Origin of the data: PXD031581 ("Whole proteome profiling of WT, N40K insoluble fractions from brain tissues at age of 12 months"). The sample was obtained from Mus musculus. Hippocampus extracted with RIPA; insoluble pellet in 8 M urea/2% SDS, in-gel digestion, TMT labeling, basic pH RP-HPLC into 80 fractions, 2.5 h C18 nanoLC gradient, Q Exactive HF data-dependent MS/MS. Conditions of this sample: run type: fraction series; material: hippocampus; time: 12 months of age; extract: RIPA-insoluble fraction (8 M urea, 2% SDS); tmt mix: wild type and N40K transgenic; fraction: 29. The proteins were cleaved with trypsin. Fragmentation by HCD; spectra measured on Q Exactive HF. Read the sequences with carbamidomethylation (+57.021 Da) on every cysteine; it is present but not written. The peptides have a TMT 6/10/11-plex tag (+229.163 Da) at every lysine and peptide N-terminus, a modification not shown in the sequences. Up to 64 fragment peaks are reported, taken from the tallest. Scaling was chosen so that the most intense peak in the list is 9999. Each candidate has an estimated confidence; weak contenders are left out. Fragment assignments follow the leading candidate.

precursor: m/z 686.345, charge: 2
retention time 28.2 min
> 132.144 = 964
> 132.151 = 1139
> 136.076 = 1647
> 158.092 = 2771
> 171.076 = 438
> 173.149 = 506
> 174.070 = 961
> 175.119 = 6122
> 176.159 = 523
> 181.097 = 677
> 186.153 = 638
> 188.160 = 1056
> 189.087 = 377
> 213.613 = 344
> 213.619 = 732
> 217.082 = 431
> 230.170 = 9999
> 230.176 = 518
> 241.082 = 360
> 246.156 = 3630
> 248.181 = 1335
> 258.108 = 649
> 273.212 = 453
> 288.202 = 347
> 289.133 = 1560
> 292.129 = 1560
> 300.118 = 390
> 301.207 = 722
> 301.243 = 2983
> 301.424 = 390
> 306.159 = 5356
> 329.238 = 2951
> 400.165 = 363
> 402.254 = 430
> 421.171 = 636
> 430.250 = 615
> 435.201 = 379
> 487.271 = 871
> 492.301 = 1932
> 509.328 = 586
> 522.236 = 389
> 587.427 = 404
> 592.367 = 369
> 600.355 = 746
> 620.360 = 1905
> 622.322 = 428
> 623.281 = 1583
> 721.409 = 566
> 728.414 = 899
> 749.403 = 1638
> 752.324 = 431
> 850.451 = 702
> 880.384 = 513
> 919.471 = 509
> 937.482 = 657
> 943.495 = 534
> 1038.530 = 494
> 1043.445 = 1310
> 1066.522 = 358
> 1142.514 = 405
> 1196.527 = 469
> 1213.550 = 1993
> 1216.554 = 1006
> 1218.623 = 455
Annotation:
ion	m/z
Y immonium	136.076
y1-NH3	158.092
internal TS-H2O	171.076
y1	175.119
internal TS	189.087
internal SE	217.082
whole tag	230.170
internal QE	258.108
y2-NH3	289.133
internal YQ	292.129
a1	301.243
y2	306.159
b1	329.238
internal YQE	421.171
y3	435.201
b2	492.301
y4	522.236
a3	592.367
b3	620.360
y5	623.281
a4	721.409
b4	749.403
y6	752.324
b5	850.451
y7	880.384
b6-H2O	919.471
b6	937.482
a7	1038.530
y8	1043.445
b7	1066.522
Putative IDs:
  VYQETSEMR 99%
Elemental formula: C55[13C]4H95N14[15N]O20S
Calculated mass: 1370.6703 Da
Explained intensity: 66%
Backbone bonds with an ion: 8 of 8
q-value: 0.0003
Organism: Mus musculus
Stretches of unproven order: none
Further peaks fit a co-eluting peptide: AEGLQVGQDAR (2+), giving y2 246.156, b2 430.250, b3 487.271, b4 600.355, b5 728.414, y9 943.495